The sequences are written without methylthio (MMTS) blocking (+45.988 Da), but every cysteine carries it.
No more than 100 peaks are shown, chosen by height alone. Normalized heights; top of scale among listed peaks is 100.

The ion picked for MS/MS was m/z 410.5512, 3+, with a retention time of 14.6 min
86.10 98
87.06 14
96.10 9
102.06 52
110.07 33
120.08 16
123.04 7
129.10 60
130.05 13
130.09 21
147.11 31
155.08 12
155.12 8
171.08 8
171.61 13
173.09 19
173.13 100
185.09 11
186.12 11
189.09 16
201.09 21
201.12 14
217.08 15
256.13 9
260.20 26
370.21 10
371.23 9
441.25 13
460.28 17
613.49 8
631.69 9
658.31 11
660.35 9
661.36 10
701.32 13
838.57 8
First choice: GKSPAEAEAELK
Confidence: 0.99
Lower-ranked matches: -
PTMs: none
Chemical formula: C52H88N14O20
Theoretical neutral mass: 1228.6299 Da
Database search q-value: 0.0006
Protein: Glucose-6-phosphate isomerase (LOC103514039, A0A1S3DAU5)
Species: Diaphorina citri
Observed mass: 1228.632 Da
What each peak is: imm(L/I) = 86.10, imm(E) = 102.06, y1-18 = 129.10, y1-17 = 130.09, y1 = 147.11, b2 = 186.12, b3-17 = 256.13, y2 = 260.20, b4 = 370.21, y3-18 = 371.23, b5 = 441.25, y4 = 460.28, y6 = 660.35

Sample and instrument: The sample was prepared from Diaphorina citri. Proteins were cut into peptides with trypsin. The mass spectrometer was Q Exactive.